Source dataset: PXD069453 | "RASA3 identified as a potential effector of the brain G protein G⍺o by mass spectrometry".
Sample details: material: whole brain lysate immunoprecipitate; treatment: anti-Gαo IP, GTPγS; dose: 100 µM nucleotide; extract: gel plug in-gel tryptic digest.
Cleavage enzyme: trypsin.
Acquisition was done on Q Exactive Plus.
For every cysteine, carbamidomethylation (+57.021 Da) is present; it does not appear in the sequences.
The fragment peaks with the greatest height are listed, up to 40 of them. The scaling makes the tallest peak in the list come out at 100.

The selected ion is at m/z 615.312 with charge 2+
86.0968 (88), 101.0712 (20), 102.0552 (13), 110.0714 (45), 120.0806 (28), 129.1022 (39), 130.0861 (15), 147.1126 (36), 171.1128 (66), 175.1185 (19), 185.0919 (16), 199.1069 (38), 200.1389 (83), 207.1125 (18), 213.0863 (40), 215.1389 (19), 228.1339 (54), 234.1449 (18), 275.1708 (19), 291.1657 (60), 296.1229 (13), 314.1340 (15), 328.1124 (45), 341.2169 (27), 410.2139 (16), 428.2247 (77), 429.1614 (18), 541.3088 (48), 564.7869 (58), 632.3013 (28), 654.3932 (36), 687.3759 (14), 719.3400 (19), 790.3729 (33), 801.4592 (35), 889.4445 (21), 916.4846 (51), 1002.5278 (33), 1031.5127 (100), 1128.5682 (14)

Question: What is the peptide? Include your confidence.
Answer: TPDDFLLHGSK
Reliability: very high, 99%
Alternative assignments: -

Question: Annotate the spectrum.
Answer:
1031.5127 y9
86.0968 immonium L/I
428.2247 y4
171.1128 a2
291.1657 y3
564.7869 y10²⁺
916.4846 y8
541.3088 y5
328.1124 internal-PDD
110.0714 immonium H
213.0863 internal-PD
129.1022 y1-H2O
199.1069 b2
147.1126 y1
654.3932 y6
801.4592 y7
120.0806 immonium F
234.1449 y2
429.1614 b4
410.2139 y4-H2O
185.0919 internal-PD-CO
130.0861 y1-NH3
314.1340 b3
1128.5682 y10
296.1229 b3-H2O

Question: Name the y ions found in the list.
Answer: y1, y2, y3, y4, y5, y6, y7, y8, y9 and y10.

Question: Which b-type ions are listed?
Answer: b2, b3 and b4.